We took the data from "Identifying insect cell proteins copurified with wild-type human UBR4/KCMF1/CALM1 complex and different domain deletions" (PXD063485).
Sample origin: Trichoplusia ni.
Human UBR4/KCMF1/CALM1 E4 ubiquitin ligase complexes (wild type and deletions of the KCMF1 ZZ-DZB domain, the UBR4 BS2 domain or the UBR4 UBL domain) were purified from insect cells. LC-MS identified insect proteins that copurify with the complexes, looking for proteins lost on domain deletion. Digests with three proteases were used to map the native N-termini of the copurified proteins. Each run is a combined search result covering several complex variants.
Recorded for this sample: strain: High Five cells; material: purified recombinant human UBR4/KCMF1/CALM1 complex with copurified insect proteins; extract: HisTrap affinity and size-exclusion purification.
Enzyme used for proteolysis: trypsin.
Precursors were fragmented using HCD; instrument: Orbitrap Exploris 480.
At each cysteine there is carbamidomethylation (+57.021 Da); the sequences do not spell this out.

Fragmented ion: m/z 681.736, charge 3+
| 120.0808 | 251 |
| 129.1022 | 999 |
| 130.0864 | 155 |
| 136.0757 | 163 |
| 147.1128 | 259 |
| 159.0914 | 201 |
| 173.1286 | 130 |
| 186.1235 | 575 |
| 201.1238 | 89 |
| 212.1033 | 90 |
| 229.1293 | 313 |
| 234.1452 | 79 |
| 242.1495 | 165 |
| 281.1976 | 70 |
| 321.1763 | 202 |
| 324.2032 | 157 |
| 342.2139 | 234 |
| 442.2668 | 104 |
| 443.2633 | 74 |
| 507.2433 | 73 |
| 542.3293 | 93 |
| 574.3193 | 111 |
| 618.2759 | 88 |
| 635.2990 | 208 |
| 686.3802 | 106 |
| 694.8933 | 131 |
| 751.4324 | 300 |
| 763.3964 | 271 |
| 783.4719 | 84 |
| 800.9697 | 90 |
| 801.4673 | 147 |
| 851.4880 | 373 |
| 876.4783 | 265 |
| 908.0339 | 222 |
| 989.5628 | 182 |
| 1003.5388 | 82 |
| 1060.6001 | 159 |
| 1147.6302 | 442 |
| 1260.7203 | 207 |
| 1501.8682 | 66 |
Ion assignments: {"147.1128": "y1", "234.1452": "y2", "321.1763": "y3", "507.2433": "y5", "635.2990": "y6", "763.3964": "y7", "876.4783": "y8", "989.5628": "y9", "1060.6001": "y10", "1147.6302": "y11", "574.3193": "y11^2", "1260.7203": "y12", "694.8933": "y13^2", "1501.8682": "y14", "751.4324": "y14^2", "800.9697": "y15^2", "851.4880": "y16^2", "908.0339": "y17^2", "229.1293": "b2", "342.2139": "b3", "443.2633": "b4", "542.3293": "b5", "783.4719": "b7", "129.1022": "y1-18", "130.0864": "y1-17", "618.2759": "y6-17", "686.3802": "y13-17^2", "212.1033": "b2-17", "324.2032": "b3-18", "173.1286": "TV-28 internal", "201.1238": "TV internal", "242.1495": "LQ internal", "442.2668": "TVLQ internal", "801.4673": "y15^2 M+1"}
Best hit: (carb)-GKITVLQLSALLKQADSSK (80%); GK(carb)ITVLQLSALLKQADSSK (10%)
Too few site-determining ions to place the modification firmly.
Protein match: Protein purity of essence (LOC113494523, A0A7E5VK81)
Location: 1984-2002
Precursor neutral mass: 2042.186 Da